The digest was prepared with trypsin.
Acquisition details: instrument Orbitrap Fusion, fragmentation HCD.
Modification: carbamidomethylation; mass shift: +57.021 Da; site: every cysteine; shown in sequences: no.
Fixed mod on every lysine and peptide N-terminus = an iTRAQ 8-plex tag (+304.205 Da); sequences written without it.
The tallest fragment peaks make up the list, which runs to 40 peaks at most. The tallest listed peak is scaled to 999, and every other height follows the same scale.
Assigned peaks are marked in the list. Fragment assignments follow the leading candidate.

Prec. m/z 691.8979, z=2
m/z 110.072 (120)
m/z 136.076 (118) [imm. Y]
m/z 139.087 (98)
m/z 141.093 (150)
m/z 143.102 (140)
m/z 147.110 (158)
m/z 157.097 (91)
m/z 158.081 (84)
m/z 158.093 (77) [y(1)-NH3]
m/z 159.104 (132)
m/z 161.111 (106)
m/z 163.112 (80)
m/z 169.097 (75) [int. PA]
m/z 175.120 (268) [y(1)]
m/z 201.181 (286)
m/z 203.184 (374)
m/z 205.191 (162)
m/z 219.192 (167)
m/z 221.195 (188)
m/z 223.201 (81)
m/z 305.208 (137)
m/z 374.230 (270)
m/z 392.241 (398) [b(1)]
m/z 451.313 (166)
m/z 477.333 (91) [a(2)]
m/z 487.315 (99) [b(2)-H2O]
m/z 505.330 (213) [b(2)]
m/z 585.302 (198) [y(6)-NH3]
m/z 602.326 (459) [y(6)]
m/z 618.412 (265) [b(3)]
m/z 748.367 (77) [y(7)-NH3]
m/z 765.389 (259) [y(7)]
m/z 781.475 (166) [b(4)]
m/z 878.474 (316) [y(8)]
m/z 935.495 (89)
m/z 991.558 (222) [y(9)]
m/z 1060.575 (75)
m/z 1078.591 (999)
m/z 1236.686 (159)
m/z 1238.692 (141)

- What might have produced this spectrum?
  SILYPATTGR (confident)

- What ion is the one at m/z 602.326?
  m/z 602.326 represents y(6), namely the last 6 residues (PATTGR), charge 1+.

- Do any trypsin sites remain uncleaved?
  No missed cleavages.